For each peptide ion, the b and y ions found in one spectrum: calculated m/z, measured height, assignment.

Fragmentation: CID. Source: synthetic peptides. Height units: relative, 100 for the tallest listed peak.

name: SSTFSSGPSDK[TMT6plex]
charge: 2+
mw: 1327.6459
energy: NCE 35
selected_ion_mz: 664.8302
moz: [276.119, 366.708, 376.276, 410.224, 423.187, 453.740, 491.303, 510.219, 527.274, 577.798, 578.335, 597.251, 621.314, 654.273, 675.387, 732.409, 751.326, 819.441, 838.358, 906.473, 953.385, 1053.541, 1154.589]
h: [4, 2, 37, 6, 10, 13, 16, 14, 36, 23, 25, 12, 25, 17, 92, 100, 4, 62, 6, 47, 13, 5, 7]
label: ["b3", "y5^2", "y1", "y6^2", "b4", "y7^2", "y2", "b5", "y8^2", "y9^2", "y3", "b6", "y10^2", "b7", "y4", "y5", "b8", "y6", "b9", "y7", "b10", "y8", "y9"]

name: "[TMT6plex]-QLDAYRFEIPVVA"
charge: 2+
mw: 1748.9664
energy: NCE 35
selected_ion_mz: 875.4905
moz: [358.229, 385.245, 471.313, 488.774, 498.329, 562.309, 582.824, 586.340, 627.371, 640.338, 657.377, 683.372, 696.880, 731.898, 774.440, 781.432, 820.440, 830.967, 930.541, 976.541, 1093.604, 1123.610, 1164.641, 1252.652, 1279.668, 1365.736, 1392.752, 1561.858]
h: [6, 5, 4, 5, 2, 5, 1, 30, 41, 1, 15, 35, 2, 41, 13, 100, 6, 84, 2, 5, 12, 2, 28, 12, 5, 31, 6, 3]
label: ["b1", "y4", "b2", "b6^2", "y5", "b7^2", "y10^2", "b3", "y6", "y11^2", "b4", "b9^2", "y12^2", "b10^2", "y7", "b11^2", "b5", "b12^2", "y8", "b6", "y9", "b7", "y10", "b8", "y11", "b9", "y12", "b11"]

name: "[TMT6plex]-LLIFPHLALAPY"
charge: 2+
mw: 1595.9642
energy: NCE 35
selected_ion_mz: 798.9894
moz: [279.134, 343.254, 350.171, 456.338, 463.255, 475.805, 532.347, 534.292, 567.865, 569.422, 571.324, 624.408, 627.866, 659.926, 708.452, 716.491, 784.435, 813.544, 950.602, 1028.556, 1063.687, 1141.641, 1247.808, 1254.724, 1318.845]
h: [6, 13, 2, 18, 1, 12, 20, 3, 51, 17, 1, 70, 1, 100, 94, 11, 1, 1, 5, 1, 2, 8, 4, 2, 10]
label: ["y2", "b1", "y3", "b2", "y4", "b6^2", "b7^2", "y5", "b8^2", "b3", "y10^2", "b9^2", "y11^2", "b10^2", "b11^2", "b4", "y7", "b5", "b6", "y9", "b7", "y10", "b9", "y11", "b10"]

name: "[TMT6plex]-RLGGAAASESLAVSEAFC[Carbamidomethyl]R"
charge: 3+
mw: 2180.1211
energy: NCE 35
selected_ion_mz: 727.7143
moz: [335.150, 341.652, 342.721, 378.240, 385.169, 386.271, 413.758, 434.703, 457.274, 470.221, 482.218, 499.355, 521.796, 553.255, 556.377, 565.312, 570.279, 613.398, 621.854, 657.372, 678.317, 682.298, 684.435, 706.907, 713.835, 749.354, 750.423, 755.473, 769.330, 784.872, 813.383, 814.944, 826.510, 841.894, 850.462, 868.398, 898.436, 913.542, 923.997, 939.435, 1004.012, 1042.584, 1052.519, 1129.616, 1139.551, 1242.700, 1268.594, 1313.737, 1355.626]
h: [2, 1, 1, 2, 1, 1, 4, 1, 4, 1, 8, 3, 21, 18, 16, 44, 2, 12, 34, 100, 5, 18, 9, 59, 9, 2, 15, 6, 54, 3, 2, 17, 4, 3, 15, 36, 2, 3, 3, 36, 6, 5, 7, 5, 6, 2, 1, 3, 1]
label: ["y2", "y5^2", "b5^2", "b6^2", "y6^2", "b1", "b7^2", "y7^2", "b8^2", "y8^2", "y3", "b2", "b9^2", "y4", "b3", "b10^2", "y10^2", "b4", "b11^2", "b12^2", "y12^2", "y5", "b5", "b13^2", "y13^2", "y14^2", "b14^2", "b6", "y6", "y15^2", "y16^2", "b15^2", "b7", "y17^2", "b16^2", "y7", "y18^2", "b8", "b17^2", "y8", "b18^2", "b9", "y9", "b10", "y10", "b11", "y11", "b12", "y12"]

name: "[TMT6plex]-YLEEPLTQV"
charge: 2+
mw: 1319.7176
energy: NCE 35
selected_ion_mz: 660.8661
moz: [246.145, 347.193, 393.234, 460.277, 506.318, 557.329, 635.360, 686.372, 764.403, 815.415, 861.456, 928.499, 974.540, 1075.587]
h: [13, 17, 2, 1, 3, 54, 15, 7, 100, 2, 2, 1, 61, 48]
label: ["y2", "y3", "b1", "y4", "b2", "y5", "b3", "y6", "b4", "y7", "b5", "y8", "b6", "b7"]

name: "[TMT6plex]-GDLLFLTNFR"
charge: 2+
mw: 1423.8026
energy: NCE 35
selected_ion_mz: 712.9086
moz: [287.192, 322.187, 402.219, 436.230, 515.303, 537.278, 569.816, 628.387, 650.362, 775.455, 797.430, 888.539, 910.515, 989.587, 1023.599, 1103.630, 1138.625, 1250.698]
h: [5, 5, 100, 3, 26, 14, 1, 63, 15, 64, 35, 40, 21, 15, 74, 20, 7, 17]
label: ["b1", "y2", "b2", "y3", "b3", "y4", "y9^2", "b4", "y5", "b5", "y6", "b6", "y7", "b7", "y8", "b8", "y9", "b9"]

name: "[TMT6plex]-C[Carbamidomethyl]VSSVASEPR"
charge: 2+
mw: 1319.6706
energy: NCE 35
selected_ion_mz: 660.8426
moz: [272.172, 373.196, 390.201, 488.246, 489.269, 559.283, 576.301, 663.333, 745.384, 762.402, 832.416, 833.439, 920.471, 931.484, 1049.513, 1146.566]
h: [89, 2, 20, 3, 12, 7, 9, 4, 9, 20, 24, 32, 17, 21, 100, 3]
label: ["y2", "y7^2", "b1", "y4", "b2", "y5", "b3", "b4", "y7", "b5", "y8", "b6", "b7", "y9", "b8", "b9"]

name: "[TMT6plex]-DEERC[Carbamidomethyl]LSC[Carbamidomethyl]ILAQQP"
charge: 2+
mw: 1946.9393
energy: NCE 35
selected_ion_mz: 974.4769
moz: [345.197, 474.240, 603.282, 640.284, 696.826, 753.368, 788.887, 852.916, 916.945, 919.414, 1032.498, 1119.530, 1345.672, 1392.645, 1474.714, 1505.729, 1576.766, 1603.757, 1704.825]
h: [2, 1, 1, 3, 6, 13, 13, 34, 100, 1, 2, 1, 1, 4, 1, 6, 4, 1, 4]
label: ["b1", "b2", "b3", "b8^2", "b9^2", "b10^2", "b11^2", "b12^2", "b13^2", "b5", "b6", "b7", "y11", "b9", "y12", "b10", "b11", "y13", "b12"]

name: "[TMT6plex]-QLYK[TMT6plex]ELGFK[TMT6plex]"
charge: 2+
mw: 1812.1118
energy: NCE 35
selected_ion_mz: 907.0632
moz: [358.229, 376.276, 471.313, 496.321, 523.344, 560.842, 580.366, 590.379, 617.384, 634.376, 645.895, 671.910, 693.450, 719.429, 728.452, 822.492, 991.634, 1120.677, 1179.750, 1233.761, 1290.782, 1342.813, 1437.851, 1455.898]
h: [37, 48, 30, 4, 23, 17, 83, 15, 15, 27, 19, 32, 89, 32, 89, 49, 44, 100, 46, 60, 27, 45, 42, 51]
label: ["b1", "y1", "b2", "b4^2", "y2", "b5^2", "y3", "y6^2", "b6^2", "b3", "b7^2", "y7^2", "y4", "b8^2", "y8^2", "y5", "b4", "b5", "y6", "b6", "b7", "y7", "b8", "y8"]

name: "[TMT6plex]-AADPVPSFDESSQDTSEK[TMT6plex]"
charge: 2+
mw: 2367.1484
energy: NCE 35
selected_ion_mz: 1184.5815
moz: [372.244, 376.276, 487.271, 505.318, 584.324, 592.350, 683.393, 693.398, 808.425, 843.389, 867.477, 936.484, 941.449, 1014.546, 1023.516, 1034.481, 1110.548, 1129.573, 1239.590, 1258.615, 1345.647, 1354.617, 1501.686, 1560.738, 1588.718, 1675.765, 1685.770, 1776.812, 1863.845, 1881.891, 1992.887, 1996.918]
h: [6, 6, 100, 2, 6, 3, 28, 27, 4, 8, 1, 2, 3, 3, 4, 1, 9, 22, 21, 4, 1, 7, 3, 2, 2, 14, 52, 1, 5, 86, 2, 4]
label: ["b2", "y1", "b3", "y2", "b4", "y3", "b5", "y4", "y5", "y13^2", "b7", "y6", "y15^2", "b8", "y7", "y17^2", "y8", "b9", "y9", "b10", "b11", "y10", "y11", "b13", "y12", "b14", "y13", "b15", "b16", "y15", "b17", "y16"]